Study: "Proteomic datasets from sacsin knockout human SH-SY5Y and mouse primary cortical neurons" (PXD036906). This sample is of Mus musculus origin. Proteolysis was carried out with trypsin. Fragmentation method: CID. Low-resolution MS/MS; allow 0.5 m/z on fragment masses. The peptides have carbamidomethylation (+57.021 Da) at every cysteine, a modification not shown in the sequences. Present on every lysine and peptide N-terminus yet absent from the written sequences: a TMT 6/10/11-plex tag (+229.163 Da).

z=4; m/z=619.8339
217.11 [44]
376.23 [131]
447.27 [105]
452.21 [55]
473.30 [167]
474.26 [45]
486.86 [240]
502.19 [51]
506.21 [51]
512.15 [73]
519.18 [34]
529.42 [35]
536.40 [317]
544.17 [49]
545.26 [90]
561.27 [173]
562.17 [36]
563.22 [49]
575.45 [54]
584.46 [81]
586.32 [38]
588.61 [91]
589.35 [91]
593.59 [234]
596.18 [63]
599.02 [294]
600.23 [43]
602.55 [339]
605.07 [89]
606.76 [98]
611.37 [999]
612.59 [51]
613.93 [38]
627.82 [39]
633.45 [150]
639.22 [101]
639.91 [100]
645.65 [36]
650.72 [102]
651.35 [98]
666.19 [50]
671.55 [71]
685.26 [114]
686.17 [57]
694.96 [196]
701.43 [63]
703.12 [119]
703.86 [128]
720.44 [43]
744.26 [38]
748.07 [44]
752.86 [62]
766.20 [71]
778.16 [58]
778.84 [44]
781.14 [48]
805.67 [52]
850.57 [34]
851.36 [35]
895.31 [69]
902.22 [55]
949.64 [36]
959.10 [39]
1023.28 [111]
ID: SPMVEQAVQTSSVDNLNAK - confident
Mods: only the fixed ones
Elemental formula: C99[13C]8H180N26[15N]2O36S
Error: +0.8 ppm
Bond coverage: 8 of 18
Protein: Protein LSM14 homolog B (Lsm14b, Q8CGC4)
Residues: 154-172
Species: Mus musculus
Ions assigned: 376.23 y1, 447.27 y2, 561.27 y3, 588.61 y9++, 639.22 y10++, 703.86 y11++, 752.86 y12++, 545.26 b3, 486.86 b7++, 536.40 b8++, 650.72 b10++, 685.26 b11-H2O++, 562.17 y3 isotope